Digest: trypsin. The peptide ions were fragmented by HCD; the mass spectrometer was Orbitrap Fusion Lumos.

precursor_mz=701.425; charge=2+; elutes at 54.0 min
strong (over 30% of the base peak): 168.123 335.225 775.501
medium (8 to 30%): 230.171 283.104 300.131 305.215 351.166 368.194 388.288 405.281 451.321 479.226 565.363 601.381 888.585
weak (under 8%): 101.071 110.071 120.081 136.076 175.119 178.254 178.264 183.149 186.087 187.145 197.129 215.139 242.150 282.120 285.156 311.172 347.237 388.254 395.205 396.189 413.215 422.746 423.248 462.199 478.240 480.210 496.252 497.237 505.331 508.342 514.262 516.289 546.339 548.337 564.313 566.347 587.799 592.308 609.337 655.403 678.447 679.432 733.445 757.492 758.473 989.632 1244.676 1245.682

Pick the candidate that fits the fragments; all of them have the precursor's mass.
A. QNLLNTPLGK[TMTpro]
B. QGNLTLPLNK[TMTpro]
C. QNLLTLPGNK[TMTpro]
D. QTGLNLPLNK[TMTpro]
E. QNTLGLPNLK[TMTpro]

B.

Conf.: very high, 99%
Interpreted peaks: {"451.32": "y(1)", "565.36": "y(2)", "678.45": "y(3)", "775.50": "y(4)", "888.59": "y(5)", "989.63": "y(6)", "186.09": "b(2)", "300.13": "b(3)", "413.22": "b(4)", "514.26": "b(5)", "548.34": "y(2)-NH3", "757.49": "y(4)-H2O", "758.47": "y(4)-NH3", "282.12": "b(3)-H2O", "283.10": "b(3)-NH3", "395.21": "b(4)-H2O", "396.19": "b(4)-NH3", "496.25": "b(5)-H2O", "497.24": "b(5)-NH3", "609.34": "b(6)-H2O", "101.07": "a(1)", "187.15": "internal LT-CO", "197.13": "internal LT-H2O", "215.14": "internal LT", "285.16": "internal GNL", "305.22": "intact tag"}